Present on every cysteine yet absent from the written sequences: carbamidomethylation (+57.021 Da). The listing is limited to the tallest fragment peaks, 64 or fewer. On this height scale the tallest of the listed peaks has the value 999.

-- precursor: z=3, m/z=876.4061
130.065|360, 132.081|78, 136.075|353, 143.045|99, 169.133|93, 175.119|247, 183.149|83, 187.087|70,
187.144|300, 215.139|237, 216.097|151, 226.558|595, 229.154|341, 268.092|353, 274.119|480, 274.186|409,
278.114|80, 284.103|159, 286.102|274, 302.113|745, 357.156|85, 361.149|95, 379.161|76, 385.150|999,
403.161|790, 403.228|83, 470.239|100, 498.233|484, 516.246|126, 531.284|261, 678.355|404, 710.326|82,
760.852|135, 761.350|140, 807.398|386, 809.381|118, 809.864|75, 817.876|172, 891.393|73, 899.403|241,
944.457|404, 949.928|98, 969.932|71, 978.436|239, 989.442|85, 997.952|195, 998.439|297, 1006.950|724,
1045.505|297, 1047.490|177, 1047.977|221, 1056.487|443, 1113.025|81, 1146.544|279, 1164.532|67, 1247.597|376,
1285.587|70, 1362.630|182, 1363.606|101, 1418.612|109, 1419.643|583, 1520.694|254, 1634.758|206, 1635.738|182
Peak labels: 175.119 y1; 274.186 y2; 403.228 y3; 531.284 y5; 678.355 y6; 807.398 y7; 944.457 y8; 1045.505 y9; 1146.544 y10; 1247.597 y11; 1362.630 y12; 1419.643 y13; 710.326 y13++; 1520.694 y14; 760.852 y14++; 817.876 y15++; 899.403 y16++; 949.928 y17++; 978.436 y18++; 1006.950 y19++; 1056.487 y20++; 1113.025 y21++; 302.113 b2; 403.161 b3; 516.246 b4; 969.932 y18-NH3++; 997.952 y19-H2O++; 998.439 y19-NH3++; 1047.490 y20-H2O++; 1047.977 y20-NH3++; 284.103 b2-H2O; 385.150 b3-H2O; 498.233 b4-H2O; 274.119 a2; 187.144 int(TI-CO); 215.139 int(TI); 216.097 int(NT); 278.114 int(YN); 361.149 int(TYN-H2O); 379.161 int(TYN); 136.075 imm(Y); 761.350 y14++ iso1
Candidate: DWTIVGGTYNTGDTTTHEFGAEVR
Certainty: 0.99
Mods: none; Elemental formula: C114H167N31O41; Monoisotopic mass: 2626.1936 Da; Bond coverage: 21 of 23; Cleavage: one end was not made by the enzyme

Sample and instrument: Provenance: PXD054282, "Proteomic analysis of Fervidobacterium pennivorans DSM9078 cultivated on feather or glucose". The sample analysed here came from Fervidobacterium pennivorans DSM 9078. The sample: strain: DSM 9078; genome: CP003260. Digestion protease: trypsin. MS instrument: Orbitrap Exploris 480.